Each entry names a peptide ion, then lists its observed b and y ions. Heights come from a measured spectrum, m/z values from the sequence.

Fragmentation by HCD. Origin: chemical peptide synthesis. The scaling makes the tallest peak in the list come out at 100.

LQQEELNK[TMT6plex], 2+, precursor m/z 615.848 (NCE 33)
242.150 [66%] [b2+]
376.276 [51%] [y1+]
490.319 [100%] [y2+]
603.403 [70%] [y3+]
732.445 [53%] [y4+]
861.488 [59%] [y5+]
989.547 [63%] [y6+]

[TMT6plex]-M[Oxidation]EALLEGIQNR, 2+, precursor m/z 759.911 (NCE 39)
175.119 [62%] [y1+]
289.162 [7%] [y2+]
377.206 [13%] [b1+]
417.220 [10%] [y3+]
506.248 [9%] [b2+]
577.285 [15%] [b3+]
587.326 [100%] [y5+]
690.369 [22%] [b4+]
716.369 [26%] [y6+]
803.453 [13%] [b5+]
829.453 [30%] [y7+]
932.496 [12%] [b6+]
942.537 [26%] [y8+]
989.518 [20%] [b7+]
1013.574 [49%] [y9+]
1142.616 [48%] [y10+]
1344.703 [8%] [b10+]

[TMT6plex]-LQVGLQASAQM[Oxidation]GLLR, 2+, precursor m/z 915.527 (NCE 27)
175.119 [44%] [y1+]
343.254 [100%] [b1+]
458.309 [11%] [y4+]
471.313 [100%] [b2+]
570.381 [67%] [b3+]
627.403 [22%] [b4+]
740.487 [33%] [b5+]
868.545 [22%] [b6+]
939.582 [11%] [b7+]

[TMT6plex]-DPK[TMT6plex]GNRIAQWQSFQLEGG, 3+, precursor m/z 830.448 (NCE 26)
133.061 [8%] [y2+]
262.103 [12%] [y3+]
345.197 [68%] [b1+]
375.187 [20%] [y4+]
503.246 [8%] [y5+]
719.930 [12%] [b9++]
812.970 [16%] [b10++]
876.999 [32%] [b11++]
920.515 [28%] [b12++]
994.049 [52%] [b13++]
1058.079 [100%] [b14++]
1073.074 [48%] [y17++]
1114.621 [36%] [b15++]

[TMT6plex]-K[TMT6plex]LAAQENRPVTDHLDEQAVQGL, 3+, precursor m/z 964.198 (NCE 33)
132.102 [15%] [y1+]
189.123 [5%] [y2+]
294.218 [5%] [b1++]
317.182 [20%] [y3+]
386.278 [8%] [b3++]
416.250 [5%] [y4+]
421.797 [5%] [b4++]
485.826 [5%] [b5++]
550.347 [5%] [b6++]
587.428 [12%] [b1+]
685.419 [28%] [b8++]
783.480 [12%] [b10++]
891.517 [100%] [b12++]
960.047 [42%] [b13++]
1016.589 [20%] [b14++]
1074.102 [35%] [b15++]
1099.688 [8%] [b6+]
1138.624 [22%] [b16++]
1202.653 [30%] [b17++]
1238.171 [25%] [b18++]
1287.706 [20%] [b19++]

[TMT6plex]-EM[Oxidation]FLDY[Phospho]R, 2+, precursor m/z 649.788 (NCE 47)
175.119 [23%] [y1+]
359.213 [25%] [b1+]
418.149 [100%] [y2+]
506.248 [3%] [b2+]
533.176 [3%] [y3+]
646.260 [2%] [y4+]
653.317 [1%] [b3+]
793.328 [3%] [y5+]

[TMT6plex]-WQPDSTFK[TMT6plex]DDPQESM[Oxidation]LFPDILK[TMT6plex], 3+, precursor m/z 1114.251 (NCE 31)
376.276 [8%] [y1+]
416.250 [6%] [b1+]
489.360 [4%] [y2+]
544.308 [13%] [b2+]
602.444 [12%] [y3+]
717.471 [1%] [y4+]
724.901 [2%] [b8++]
756.388 [8%] [b4+]
782.414 [15%] [b9++]
814.524 [25%] [y5+]
831.952 [2%] [y12++]
839.927 [100%] [b10++]
944.468 [1%] [b6+]
952.483 [4%] [b12++]
961.592 [7%] [y6+]
1017.004 [9%] [b13++]
1074.676 [4%] [y7+]
1134.038 [3%] [b15++]
1190.580 [8%] [b16++]
1221.711 [1%] [y8+]
1264.114 [13%] [b17++]
1293.182 [4%] [y18++]
1308.744 [3%] [y9+]
1370.154 [4%] [b19++]
1399.222 [6%] [y20++]
1426.696 [1%] [b20++]
1437.786 [1%] [y10+]
1483.238 [2%] [b21++]
1662.897 [11%] [y12+]
1678.848 [3%] [b10+]
1777.924 [1%] [y13+]

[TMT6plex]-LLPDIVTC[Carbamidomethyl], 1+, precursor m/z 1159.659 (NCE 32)
179.048 [3%] [y1+]
280.096 [6%] [y2+]
343.254 [69%] [b1+]
379.165 [2%] [y3+]
456.338 [100%] [b2+]
553.391 [1%] [b3+]
668.418 [78%] [b4+]
704.328 [9%] [y6+]
781.502 [38%] [b5+]
817.412 [5%] [y7+]
880.570 [29%] [b6+]
981.618 [8%] [b7+]

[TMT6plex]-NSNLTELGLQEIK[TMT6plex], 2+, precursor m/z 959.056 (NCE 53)
344.213 [89%] [b1+]
376.276 [37%] [y1+]
431.245 [65%] [b2+]
489.360 [10%] [y2+]
545.288 [100%] [b3+]
630.374 [42%] [y9++]
658.372 [29%] [b4+]
759.420 [19%] [b5+]
888.462 [14%] [b6+]

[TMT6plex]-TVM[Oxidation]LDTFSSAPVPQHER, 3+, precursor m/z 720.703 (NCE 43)
175.119 [47%] [y1+]
304.162 [13%] [y2+]
331.218 [31%] [b1+]
333.670 [19%] [y5++]
430.286 [97%] [b2+]
441.220 [25%] [y3+]
569.279 [11%] [y4+]
577.322 [90%] [b3+]
666.332 [96%] [y5+]
690.406 [24%] [b4+]
765.400 [10%] [y6+]
805.433 [46%] [b5+]
862.453 [100%] [y7+]
906.480 [30%] [b6+]
933.490 [13%] [y8+]
1020.522 [13%] [y9+]
1107.554 [13%] [y10+]

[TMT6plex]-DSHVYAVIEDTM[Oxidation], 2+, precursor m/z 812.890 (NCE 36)
166.053 [30%] [y1+]
267.101 [25%] [y2+]
345.197 [8%] [b1+]
382.128 [3%] [y3+]
432.229 [6%] [b2+]
451.732 [100%] [b6++]
501.266 [16%] [b7++]
511.170 [1%] [y4+]
569.288 [46%] [b3+]
622.330 [1%] [b9++]
668.357 [33%] [b4+]
679.843 [1%] [b10++]
831.420 [20%] [b5+]
902.457 [27%] [b6+]
1001.525 [13%] [b7+]
1114.609 [3%] [b8+]
1243.652 [1%] [b9+]

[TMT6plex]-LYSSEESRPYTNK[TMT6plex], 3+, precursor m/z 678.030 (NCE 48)
343.254 [100%] [b1+]
376.276 [48%] [y1+]
490.319 [33%] [y2+]
506.318 [41%] [b2+]
547.811 [10%] [y7++]
591.366 [38%] [y3+]
593.350 [30%] [b3+]
612.333 [3%] [y8++]
680.382 [26%] [b4+]
754.430 [19%] [y4+]
809.424 [34%] [b5+]
851.482 [34%] [y5+]
938.467 [22%] [b6+]
1025.499 [5%] [b7+]